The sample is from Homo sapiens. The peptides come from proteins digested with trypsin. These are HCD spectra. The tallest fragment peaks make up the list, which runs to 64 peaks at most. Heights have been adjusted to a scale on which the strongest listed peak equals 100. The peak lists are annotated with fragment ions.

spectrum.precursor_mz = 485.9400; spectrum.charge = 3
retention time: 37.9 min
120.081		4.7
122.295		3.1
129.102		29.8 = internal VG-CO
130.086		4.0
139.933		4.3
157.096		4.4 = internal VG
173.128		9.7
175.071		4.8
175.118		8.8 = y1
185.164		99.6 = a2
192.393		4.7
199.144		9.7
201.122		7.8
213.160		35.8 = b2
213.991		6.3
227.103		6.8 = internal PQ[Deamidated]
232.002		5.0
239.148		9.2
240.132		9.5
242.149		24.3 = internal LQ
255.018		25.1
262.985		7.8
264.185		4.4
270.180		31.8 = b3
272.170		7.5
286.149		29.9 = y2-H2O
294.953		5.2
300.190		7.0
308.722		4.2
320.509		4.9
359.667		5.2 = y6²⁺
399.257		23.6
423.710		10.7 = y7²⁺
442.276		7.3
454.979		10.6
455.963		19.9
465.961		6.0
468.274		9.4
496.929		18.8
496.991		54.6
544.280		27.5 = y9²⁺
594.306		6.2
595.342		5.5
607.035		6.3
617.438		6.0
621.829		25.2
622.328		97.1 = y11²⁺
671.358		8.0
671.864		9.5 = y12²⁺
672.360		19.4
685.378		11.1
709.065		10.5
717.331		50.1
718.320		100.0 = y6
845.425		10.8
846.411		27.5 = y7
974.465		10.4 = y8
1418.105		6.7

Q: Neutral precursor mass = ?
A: Mass (neutral) 1454.798 Da, computed as (m/z − 1.00728) × 3.

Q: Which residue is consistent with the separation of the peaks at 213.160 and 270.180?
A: They sit 57.020 apart, and that matches glycine (G) (residue mass 57.021).

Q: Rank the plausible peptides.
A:
  IVGVLQKPQ[Deamidated]MGER - 98%

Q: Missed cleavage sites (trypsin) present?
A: No, none.

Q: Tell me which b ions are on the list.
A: b2 and b3.

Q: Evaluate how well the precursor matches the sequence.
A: Theoretical m/z 485.9378; mass error +4.6 ppm.

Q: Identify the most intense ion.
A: At m/z 718.320 the ion is y6, which denotes the last 6 residues (PQMGER), charge 1+.